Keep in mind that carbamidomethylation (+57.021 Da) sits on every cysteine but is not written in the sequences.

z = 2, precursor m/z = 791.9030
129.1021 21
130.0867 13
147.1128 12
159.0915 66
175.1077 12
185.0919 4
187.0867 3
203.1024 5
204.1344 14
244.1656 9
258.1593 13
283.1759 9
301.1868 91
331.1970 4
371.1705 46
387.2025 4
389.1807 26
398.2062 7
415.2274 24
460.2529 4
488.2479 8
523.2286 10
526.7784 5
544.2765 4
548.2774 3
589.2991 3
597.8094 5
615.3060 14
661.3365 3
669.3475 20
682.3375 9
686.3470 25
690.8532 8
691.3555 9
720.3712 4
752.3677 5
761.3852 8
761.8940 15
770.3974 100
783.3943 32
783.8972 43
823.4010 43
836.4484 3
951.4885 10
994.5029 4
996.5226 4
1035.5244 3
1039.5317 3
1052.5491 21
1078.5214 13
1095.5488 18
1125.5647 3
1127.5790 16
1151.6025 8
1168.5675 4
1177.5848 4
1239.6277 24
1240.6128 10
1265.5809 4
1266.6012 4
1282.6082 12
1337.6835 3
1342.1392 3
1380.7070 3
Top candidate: TTWVTK(+43.01)HAAENPGK, 99%
Elemental formula: C69H107N21O22
Protein match: Heterogeneous nuclear ribonucleoprotein U (HNRNPU, Q00839)
Residues: 511-524
Taxon: Homo sapiens
Matched peaks: 129.1021 = y(1)-H2O, 130.0867 = y(1)-NH3, 147.1128 = y(1), 159.0915 = imm(W), 175.1077 = a(2), 185.0919 = b(2)-H2O, 203.1024 = b(2), 204.1344 = y(2), 283.1759 = y(3)-H2O, 301.1868 = y(3), 371.1705 = b(3)-H2O, 387.2025 = TWV internal, 389.1807 = b(3), 398.2062 = y(4)-NH3, 415.2274 = y(4), 460.2529 = a(4), 488.2479 = b(4), 544.2765 = y(5), 548.2774 = y(10) 2+, 589.2991 = b(5), 597.8094 = y(11) 2+, 615.3060 = y(6), 682.3375 = y(12)-NH3 2+, 686.3470 = y(7), 690.8532 = y(12) 2+, 691.3555 = y(12) 2+ isotope, 783.3943 = precursor-NH3 2+, 783.8972 = precursor-NH3 2+ isotope, 823.4010 = y(8), 994.5029 = y(9), 1039.5317 = b(9), 1078.5214 = y(10)-NH3, 1095.5488 = y(10), 1168.5675 = b(10), 1177.5848 = y(11)-NH3, 1265.5809 = b(11)-NH3, 1282.6082 = b(11), 1380.7070 = y(12)

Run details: The specimen is from Homo sapiens. Sample details: strain: LoVo. Digestion enzyme: trypsin. Method used for fragmentation: HCD.